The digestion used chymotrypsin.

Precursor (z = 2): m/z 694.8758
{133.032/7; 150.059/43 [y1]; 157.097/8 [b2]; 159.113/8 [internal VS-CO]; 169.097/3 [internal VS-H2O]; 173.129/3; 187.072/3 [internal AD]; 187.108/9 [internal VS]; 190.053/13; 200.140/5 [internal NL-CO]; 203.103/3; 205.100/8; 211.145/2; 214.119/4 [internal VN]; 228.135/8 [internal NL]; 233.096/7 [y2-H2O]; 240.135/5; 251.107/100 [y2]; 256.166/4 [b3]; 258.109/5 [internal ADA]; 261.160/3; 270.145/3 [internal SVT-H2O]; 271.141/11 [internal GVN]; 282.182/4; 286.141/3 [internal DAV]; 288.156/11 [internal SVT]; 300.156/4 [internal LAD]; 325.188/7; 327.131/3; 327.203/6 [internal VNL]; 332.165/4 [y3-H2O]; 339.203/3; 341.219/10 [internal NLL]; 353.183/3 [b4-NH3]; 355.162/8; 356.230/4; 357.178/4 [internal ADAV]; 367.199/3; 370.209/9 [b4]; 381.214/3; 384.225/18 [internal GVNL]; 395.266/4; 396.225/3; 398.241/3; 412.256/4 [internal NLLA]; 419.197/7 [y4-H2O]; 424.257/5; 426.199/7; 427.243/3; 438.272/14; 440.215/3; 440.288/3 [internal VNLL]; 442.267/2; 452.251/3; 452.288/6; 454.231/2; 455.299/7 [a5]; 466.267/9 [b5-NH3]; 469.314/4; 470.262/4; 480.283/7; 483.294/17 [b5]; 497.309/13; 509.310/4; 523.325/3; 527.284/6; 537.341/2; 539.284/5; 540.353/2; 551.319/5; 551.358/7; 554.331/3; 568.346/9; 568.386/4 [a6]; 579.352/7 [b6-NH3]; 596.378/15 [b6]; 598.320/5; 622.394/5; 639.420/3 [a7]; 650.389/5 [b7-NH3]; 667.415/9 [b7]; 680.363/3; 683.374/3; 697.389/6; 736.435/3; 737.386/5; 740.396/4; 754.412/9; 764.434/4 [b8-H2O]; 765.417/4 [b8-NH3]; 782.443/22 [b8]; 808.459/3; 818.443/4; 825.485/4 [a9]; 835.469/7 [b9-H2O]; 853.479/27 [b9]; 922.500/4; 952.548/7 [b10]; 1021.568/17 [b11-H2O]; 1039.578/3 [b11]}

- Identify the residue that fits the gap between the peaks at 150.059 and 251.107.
  Difference 101.048, in line with threonine (T) (residue mass 101.048).

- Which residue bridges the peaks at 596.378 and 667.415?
  It works out to 71.037, which fits alanine (A) (residue mass 71.037).

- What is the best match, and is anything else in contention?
  VGVNLLADAVSVTM
Chance of being right: 0.99
Lower-ranked matches: none in contention